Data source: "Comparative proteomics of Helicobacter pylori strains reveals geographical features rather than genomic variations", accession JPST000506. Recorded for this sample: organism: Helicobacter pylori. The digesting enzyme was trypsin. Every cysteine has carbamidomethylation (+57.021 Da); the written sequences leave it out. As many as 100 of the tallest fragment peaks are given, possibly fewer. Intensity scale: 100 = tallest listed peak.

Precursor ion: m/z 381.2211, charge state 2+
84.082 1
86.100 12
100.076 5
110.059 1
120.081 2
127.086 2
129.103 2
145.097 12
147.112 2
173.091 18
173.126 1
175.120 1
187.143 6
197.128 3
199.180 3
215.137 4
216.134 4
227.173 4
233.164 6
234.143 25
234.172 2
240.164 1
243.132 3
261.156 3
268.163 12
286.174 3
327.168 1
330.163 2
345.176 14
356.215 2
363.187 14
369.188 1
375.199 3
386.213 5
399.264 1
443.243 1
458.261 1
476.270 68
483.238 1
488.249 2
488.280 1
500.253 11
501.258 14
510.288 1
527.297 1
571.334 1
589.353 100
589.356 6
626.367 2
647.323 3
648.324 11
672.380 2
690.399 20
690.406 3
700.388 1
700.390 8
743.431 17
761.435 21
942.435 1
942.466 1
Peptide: ATILESK - confident, 99%
PTMs: none; Elemental formula: C33H60N8O12; Theoretical neutral mass: 760.4331 Da; Intensity explained: 45%; Bonds covered: 6 of 6; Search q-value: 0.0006; Protein match: Phenylalanine--tRNA ligase beta subunit (pheT, P56145); Protein positions: 363-369; Taxon: Helicobacter pylori; Order taken from the database: none
Interpreted peaks:
147.112 y1
234.143 y2
363.187 y3
476.270 y4
589.356 y5
690.406 y6
173.091 b2
286.174 b3
399.264 b4
129.103 y1-18
216.134 y2-18
345.176 y3-18
458.261 y4-18
571.334 y5-18
672.380 y6-18
268.163 b3-18
510.288 b5-18
145.097 a2
761.435 prec
330.163 int(LES)
356.215 int(ILE)